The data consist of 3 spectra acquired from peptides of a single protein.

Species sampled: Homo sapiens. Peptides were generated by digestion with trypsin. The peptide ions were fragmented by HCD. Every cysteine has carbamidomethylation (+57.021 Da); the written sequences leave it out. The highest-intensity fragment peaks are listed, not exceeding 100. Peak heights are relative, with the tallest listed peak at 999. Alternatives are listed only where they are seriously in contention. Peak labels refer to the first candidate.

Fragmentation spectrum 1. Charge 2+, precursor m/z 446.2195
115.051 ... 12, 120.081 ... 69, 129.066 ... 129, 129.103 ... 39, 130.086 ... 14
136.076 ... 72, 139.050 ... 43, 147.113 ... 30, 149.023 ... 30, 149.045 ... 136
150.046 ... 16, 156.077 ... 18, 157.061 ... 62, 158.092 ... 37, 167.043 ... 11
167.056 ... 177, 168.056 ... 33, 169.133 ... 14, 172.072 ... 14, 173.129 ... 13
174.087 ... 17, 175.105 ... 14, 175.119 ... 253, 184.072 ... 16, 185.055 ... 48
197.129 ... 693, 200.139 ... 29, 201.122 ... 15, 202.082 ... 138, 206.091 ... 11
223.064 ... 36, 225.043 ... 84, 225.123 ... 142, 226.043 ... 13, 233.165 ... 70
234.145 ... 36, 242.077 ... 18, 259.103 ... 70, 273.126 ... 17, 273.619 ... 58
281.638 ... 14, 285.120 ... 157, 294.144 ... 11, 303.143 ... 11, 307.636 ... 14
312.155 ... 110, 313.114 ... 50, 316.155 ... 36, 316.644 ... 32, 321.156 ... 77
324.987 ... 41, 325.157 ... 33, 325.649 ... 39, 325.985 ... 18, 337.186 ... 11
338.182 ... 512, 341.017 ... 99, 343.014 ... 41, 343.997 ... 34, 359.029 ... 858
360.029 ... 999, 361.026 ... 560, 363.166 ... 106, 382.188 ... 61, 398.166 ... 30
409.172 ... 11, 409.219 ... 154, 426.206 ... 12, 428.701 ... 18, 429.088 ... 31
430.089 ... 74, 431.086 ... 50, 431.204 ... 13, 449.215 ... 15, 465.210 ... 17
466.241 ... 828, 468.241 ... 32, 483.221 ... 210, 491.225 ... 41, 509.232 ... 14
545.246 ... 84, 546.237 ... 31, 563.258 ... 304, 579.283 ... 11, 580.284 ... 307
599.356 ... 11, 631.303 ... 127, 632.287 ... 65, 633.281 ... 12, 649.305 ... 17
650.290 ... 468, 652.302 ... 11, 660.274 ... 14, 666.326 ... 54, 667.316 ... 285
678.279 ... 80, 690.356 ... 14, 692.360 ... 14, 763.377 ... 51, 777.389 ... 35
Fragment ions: {"y1 +R": 175.119, "y2 +Y": 338.182, "y3 +A": 409.219, "y4 +G": 466.241, "y5 +N": 580.284, "y6 +S": 667.316, "b2 +[-17.0265]-QI": 225.123, "b3 +S": 312.155, "b5 +NG": 483.221, "y1-NH3": 158.092, "y2-NH3": 321.156, "y4-NH3": 449.215, "y5-NH3": 563.258, "y6-H2O": 649.305, "y6-NH3": 650.290, "y6-H2O(2+)": 325.157, "y6-NH3(2+)": 325.649, "y7-NH3": 763.377, "y7-NH3(2+)": 382.188, "b3-H2O": 294.144, "b4-NH3": 409.172, "b5-H2O": 465.210, "a2": 197.129, "GA internal": 129.066, "NG internal": 172.072, "IS-CO internal": 173.129, "SN-CO internal": 174.087, "SN-H2O internal": 184.072, "IS internal": 201.122, "SN internal": 202.082, "SNG internal": 259.103, "immonium Y": 136.076}
Interpretation: [-17.0265]-QISNGAYR
Reliability: very high, 99%

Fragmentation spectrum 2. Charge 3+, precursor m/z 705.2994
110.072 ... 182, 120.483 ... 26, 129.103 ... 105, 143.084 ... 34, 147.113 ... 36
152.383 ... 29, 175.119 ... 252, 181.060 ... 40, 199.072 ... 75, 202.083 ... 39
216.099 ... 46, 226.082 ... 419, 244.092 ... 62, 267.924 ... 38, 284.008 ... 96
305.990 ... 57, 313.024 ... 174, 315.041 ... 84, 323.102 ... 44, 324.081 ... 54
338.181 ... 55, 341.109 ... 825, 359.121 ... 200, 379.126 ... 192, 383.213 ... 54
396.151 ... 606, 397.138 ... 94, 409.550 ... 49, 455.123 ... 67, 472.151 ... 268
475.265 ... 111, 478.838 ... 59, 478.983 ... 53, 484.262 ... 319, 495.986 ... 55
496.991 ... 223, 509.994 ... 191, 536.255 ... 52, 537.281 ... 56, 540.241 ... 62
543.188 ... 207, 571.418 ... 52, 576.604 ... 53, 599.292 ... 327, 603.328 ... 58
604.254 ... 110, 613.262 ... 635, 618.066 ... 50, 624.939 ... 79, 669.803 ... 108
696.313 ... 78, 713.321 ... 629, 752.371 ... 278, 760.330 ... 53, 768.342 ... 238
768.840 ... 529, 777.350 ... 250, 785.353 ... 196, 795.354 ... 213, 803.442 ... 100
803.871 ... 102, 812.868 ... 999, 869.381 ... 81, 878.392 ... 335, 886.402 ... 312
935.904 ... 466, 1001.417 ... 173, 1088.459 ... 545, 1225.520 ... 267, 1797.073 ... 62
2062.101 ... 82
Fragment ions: {"y1 +R": 175.119, "y3 +AH": 383.213, "y4 +T": 484.262, "y5 +D": 599.292, "y7 +AD": 785.353, "y8 +T": 886.402, "y9 +D": 1001.417, "y10 +S": 1088.459, "y11 +H": 1225.520, "y11(2+)": 613.262, "y12(2+) +L": 669.803, "y13(2+) +S": 713.321, "y14(2+) +Q": 777.350, "y15(2+) +A": 812.868, "y16(2+) +M": 878.392, "y17(2+) +D": 935.904, "b2 +EN": 244.092, "b3 +D": 359.121, "y6-H2O": 696.313, "y8-NH3": 869.381, "y11-H2O(2+)": 604.254, "y14-NH3(2+)": 768.840, "y15-H2O(2+)": 803.871, "b2-H2O": 226.082, "b3-H2O": 341.109, "b4-H2O": 472.151, "b5-H2O": 543.188, "a2": 216.099, "SLH internal": 338.181, "immonium H": 110.072}
Interpretation: ENDMAQSLHSDTADDTAHR
Reliability: very high, 99%

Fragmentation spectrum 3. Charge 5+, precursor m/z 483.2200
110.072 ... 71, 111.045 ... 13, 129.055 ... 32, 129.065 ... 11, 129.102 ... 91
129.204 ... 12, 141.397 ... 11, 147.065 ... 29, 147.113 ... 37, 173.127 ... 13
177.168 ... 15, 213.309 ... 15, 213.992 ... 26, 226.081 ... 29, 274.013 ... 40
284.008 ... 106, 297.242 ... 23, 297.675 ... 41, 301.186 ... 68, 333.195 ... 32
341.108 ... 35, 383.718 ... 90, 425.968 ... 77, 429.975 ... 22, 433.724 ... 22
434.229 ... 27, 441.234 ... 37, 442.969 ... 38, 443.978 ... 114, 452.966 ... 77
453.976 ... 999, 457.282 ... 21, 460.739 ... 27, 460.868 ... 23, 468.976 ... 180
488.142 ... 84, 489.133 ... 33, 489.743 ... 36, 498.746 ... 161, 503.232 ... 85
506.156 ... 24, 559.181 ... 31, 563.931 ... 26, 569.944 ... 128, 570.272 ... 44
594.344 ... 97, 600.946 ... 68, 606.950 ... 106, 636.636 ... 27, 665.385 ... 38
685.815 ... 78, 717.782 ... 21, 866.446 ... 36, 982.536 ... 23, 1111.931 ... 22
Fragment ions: {"y1 +K": 147.113, "y3 +PG": 301.186, "y4 +R": 457.282, "y5 +H": 594.344, "y5(2+)": 297.675, "y6 +A": 665.385, "y6(2+)": 333.195, "y7(2+) +T": 383.718, "y8(2+) +D": 441.234, "y9(2+) +D": 498.746, "y13(2+)": 685.815, "y14(3+) +H": 503.232, "y16(3+) +SL": 569.944, "b4": 506.156, "y1-H2O": 129.102, "y9-H2O(2+)": 489.743, "b2-H2O": 226.081, "b3-H2O": 341.108, "b4-H2O": 488.142, "b4-NH3": 489.133, "b5-H2O": 559.181, "immonium H": 110.072}
Interpretation: ENDM[+15.9949]AQSLHSDTADDTAHRPGK
Reliability: high, 90%

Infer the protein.
NUAK family SNF1-like kinase 2 (NUAK2, Q9H093).

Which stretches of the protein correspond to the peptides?
QISNGAYR (261-268), ENDMAQSLHSDTADDTAHR (380-398), ENDMAQSLHSDTADDTAHRPGK (380-401).

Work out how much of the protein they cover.
covered=30; length=628 residues; coverage=5%